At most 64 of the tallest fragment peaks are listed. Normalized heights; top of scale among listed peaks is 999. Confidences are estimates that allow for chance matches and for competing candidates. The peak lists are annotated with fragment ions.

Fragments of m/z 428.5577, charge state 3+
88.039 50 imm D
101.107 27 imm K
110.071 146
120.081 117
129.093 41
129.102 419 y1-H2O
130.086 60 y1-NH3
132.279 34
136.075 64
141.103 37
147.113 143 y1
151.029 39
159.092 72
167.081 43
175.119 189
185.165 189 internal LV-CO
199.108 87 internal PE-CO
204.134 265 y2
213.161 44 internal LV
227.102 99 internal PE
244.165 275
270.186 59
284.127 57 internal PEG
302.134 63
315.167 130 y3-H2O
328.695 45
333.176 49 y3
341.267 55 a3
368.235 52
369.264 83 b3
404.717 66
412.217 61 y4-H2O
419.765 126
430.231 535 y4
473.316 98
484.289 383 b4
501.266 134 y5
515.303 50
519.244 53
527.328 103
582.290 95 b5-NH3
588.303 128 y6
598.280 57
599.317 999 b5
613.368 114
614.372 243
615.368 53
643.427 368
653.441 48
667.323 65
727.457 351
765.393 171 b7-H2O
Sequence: RLVDDPSAPEGK
Reliability: 0.99
PTMs: none | Calculated mass: 1282.6517 Da | Precursor error: -0.4 ppm | Intensity explained: 58% | From protein: D-3-phosphoglycerate dehydrogenase (TGME49_239820, A0A125YMY9) | Organism: Toxoplasma gondii

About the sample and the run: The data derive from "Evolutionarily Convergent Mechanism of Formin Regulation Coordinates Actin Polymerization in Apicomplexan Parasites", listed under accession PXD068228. Sample from Toxoplasma gondii ME49. Conditions of this sample: strain: ME49; extract: in-gel tryptic digest. Proteolytic enzyme: trypsin. Which instrument? Orbitrap Eclipse.